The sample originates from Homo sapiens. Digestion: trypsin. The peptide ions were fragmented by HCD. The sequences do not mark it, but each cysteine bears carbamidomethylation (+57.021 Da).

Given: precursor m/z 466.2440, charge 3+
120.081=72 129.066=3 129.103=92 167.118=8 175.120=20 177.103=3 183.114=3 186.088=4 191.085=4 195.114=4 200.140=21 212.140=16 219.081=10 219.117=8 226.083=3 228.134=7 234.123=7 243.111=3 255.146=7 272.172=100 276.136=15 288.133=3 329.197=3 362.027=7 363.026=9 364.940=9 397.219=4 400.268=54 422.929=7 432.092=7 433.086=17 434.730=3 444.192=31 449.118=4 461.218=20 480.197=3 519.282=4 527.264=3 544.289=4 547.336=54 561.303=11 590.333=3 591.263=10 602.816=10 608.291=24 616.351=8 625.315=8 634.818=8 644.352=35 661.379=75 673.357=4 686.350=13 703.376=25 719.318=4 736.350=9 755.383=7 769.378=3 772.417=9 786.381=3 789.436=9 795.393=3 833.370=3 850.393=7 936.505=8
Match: KM[Oxidation]ANFQNFKPR
Confidence: almost certain, 99%
Precursor mass error: +1.5 ppm | Explained intensity: 67% | Bond coverage: 9 of 10 | Source protein: Hypoxia-inducible factor 1-alpha inhibitor (HIF1AN, Q9NWT6) | Species: Homo sapiens | Precursor neutral mass: 1395.710 Da | Order taken from the database: A3-N4
Labelled peaks: 175.120 [y1+] | 272.172 [y2+] | 400.268 [y3+] | 547.336 [y4+] | 661.379 [y5+] | 789.436 [y6+] | 936.505 [y7+] | 561.303 [y9++] | 634.818 [y10++] | 276.136 [b2+] | 461.218 [b4+] | 608.291 [b5+] | 736.350 [b6+] | 850.393 [b7+] | 255.146 [y2-NH3+] | 644.352 [y5-NH3+] | 772.417 [y6-NH3+] | 602.816 [y10-CH4SO++] | 212.140 [b2-CH4SO+] | 397.219 [b4-CH4SO+] | 444.192 [b4-NH3+] | 544.289 [b5-CH4SO+] | 591.263 [b5-NH3+] | 719.318 [b6-NH3+] | 833.370 [b7-NH3+] | 186.088 [int(AN)] | 191.085 [int(M[Oxidation]A-CO)] | 219.081 [int(M[Oxidation]A)] | 243.111 [int(QN)] | 120.081 [F immonium]